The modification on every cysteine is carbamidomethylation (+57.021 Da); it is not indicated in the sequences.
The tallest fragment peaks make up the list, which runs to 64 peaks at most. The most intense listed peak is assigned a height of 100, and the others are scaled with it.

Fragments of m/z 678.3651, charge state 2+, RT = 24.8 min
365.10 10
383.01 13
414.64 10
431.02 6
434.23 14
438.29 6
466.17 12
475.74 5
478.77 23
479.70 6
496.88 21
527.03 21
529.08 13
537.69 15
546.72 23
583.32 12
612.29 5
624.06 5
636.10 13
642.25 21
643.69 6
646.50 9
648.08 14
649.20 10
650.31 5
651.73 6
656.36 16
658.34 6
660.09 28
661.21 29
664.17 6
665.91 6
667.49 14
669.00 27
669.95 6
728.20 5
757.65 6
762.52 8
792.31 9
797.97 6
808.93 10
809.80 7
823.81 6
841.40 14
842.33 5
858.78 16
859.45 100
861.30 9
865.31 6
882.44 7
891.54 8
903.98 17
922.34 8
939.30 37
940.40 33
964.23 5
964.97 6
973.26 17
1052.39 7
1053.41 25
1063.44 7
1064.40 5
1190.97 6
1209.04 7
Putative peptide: [Gln->pyro-Glu]-QAVTNPNTISSIK (99%)
Modifications: cyclisation to pyroglutamate on the N-terminus; Chemical formula: C58H98N16O21; Cleavages seen: 5 of 12; Source protein: Chaperone protein DnaK (dnaK, A0A2T5ILN3); Organism: Trichococcus patagoniensis
Ion assignments: 434.23 = y(4), 648.08 = y(6), 859.45 = y(8), 973.26 = y(9), 537.69 = y(10) 2+, 383.01 = b(4), 496.88 = b(5), 922.34 = b(9), 365.10 = b(4)-H2O, 669.00 = precursor-H2O 2+

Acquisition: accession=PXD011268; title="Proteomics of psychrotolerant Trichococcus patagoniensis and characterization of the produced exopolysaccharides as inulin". The sample derives from Trichococcus patagoniensis. Recorded for this sample: strain: DSM 18806T; material: cells; treatment: growth at 30 °C; extract: French press lysate, in-gel tryptic digest; fraction: gel slice a. The enzyme used for digestion was trypsin. These are CID spectra acquired on LTQ Orbitrap. Low-resolution MS/MS; allow 0.5 m/z on fragment masses.